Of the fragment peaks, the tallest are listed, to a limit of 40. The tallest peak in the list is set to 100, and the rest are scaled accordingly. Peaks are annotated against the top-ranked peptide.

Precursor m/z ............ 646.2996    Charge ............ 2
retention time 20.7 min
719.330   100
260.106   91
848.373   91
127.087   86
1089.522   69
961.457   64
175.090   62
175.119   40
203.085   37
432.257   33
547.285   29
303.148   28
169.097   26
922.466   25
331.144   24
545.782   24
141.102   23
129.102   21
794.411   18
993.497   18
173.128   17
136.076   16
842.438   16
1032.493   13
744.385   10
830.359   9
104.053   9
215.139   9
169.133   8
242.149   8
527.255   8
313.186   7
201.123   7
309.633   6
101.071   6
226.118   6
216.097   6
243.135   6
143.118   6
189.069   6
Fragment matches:
mz,ion
175.119,y1 +R
432.257,y4 +ASV
547.285,y5 +D
719.330,y7 +GD
848.373,y8 +E
961.457,y9 +L
1032.493,y10 +A
1089.522,y11 +G
203.085,b2 +AM
260.106,b3 +G
331.144,b4 +A
830.359,y8-H2O
175.090,a2
303.148,a4
189.069,internal-MG
215.139,internal-LE-CO
242.149,internal-GAL
243.135,internal-LE
104.053,immonium M
Sequence: AMGALEGDDASVR [high]
Modifications: none | Formula: C51H86N16O21S | Theoretical neutral mass: 1290.5874 Da | Error: -2.1 ppm | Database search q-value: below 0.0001 | Source protein: Acetyltransferase, GNAT family (MXAN_5851, Q1D035) | Protein positions: 373-385 | Taxon: Myxococcus xanthus | Measured neutral mass: 1290.585 Da | Residues whose order the peaks leave open: A1-M2, G7-D8, A10-V12

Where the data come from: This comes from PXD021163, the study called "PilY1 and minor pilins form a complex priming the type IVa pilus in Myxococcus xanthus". In terms of species, the sample is from Myxococcus xanthus DK 1622. Sample details: strain: DK1622 derivative. Proteins were proteolysed with trypsin. Run on Q Exactive.